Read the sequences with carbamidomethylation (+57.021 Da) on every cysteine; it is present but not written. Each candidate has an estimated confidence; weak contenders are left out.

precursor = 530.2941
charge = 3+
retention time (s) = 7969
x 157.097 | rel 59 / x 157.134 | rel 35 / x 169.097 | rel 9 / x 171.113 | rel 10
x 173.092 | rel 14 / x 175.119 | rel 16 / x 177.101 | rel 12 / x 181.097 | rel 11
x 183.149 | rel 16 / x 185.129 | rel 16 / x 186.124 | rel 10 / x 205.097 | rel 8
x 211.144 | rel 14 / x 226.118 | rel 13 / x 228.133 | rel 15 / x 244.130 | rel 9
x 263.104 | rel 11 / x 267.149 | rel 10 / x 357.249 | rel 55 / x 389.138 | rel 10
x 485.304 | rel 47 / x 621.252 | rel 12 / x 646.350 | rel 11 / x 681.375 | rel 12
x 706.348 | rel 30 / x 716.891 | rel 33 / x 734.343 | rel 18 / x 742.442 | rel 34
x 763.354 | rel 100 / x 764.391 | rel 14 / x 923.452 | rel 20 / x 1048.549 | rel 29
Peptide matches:
  GVAAGDQLISGIGAPIK and a sodium ion in place of a proton (+21.982 Da), position not fixed by the fragments: 40%
Neutral mass: 1587.860 Da
What each peak is:
157.097 b2+
357.249 y3+
485.304 y5+
742.442 y8+
716.891 y15++
706.348 a8+
734.343 b8+
183.149 int. PI-CO
228.133 b3+
211.144 int. PI
226.118 int. GAP
681.375 y14++
621.252 b7+
171.113 int. VA
169.097 int. AP

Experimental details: The specimen is from Pseudomonas aeruginosa PAO1. Experimental condition: material: cells; medium: M9 minimal medium; time: 16 h (mid-log phase). Enzyme: trypsin. Run on Q Exactive.